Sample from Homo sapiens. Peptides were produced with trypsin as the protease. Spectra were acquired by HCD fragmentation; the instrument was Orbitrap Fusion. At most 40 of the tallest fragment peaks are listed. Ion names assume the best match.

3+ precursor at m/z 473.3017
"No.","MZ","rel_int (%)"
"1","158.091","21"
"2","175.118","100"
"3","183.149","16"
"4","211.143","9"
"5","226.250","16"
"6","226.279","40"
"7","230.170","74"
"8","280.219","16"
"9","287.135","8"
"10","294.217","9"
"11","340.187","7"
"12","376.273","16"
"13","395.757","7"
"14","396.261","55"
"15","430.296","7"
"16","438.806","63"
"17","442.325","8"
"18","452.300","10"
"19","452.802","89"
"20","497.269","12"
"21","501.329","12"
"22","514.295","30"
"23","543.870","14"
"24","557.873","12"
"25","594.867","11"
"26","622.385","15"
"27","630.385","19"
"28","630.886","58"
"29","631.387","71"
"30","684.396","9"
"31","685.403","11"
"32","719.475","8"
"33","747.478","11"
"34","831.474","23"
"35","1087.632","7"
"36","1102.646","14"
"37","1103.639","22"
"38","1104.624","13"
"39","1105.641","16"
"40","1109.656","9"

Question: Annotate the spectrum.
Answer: y1+ 175.118 | y4+ 514.295 | y6+ 684.396 | y7+ 831.474 | b1++ 294.217 | b3++ 396.261 | b4++ 452.802 | b5++ 501.329 | b6++ 557.873 | b7++ 622.385 | y1-NH3+ 158.091 | y2-NH3+ 287.135 | y4-NH3+ 497.269 | internal-LP-CO 183.149 | internal-LP 211.143 | internal-PLE 340.187 | tag ion 230.170

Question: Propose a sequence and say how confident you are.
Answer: [TMT6plex]-K[TMT6plex]FGLPLER 99%

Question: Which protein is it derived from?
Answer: Chromodomain-helicase-DNA-binding protein 2 (CHD2, O14647), residues 1145 to 1152.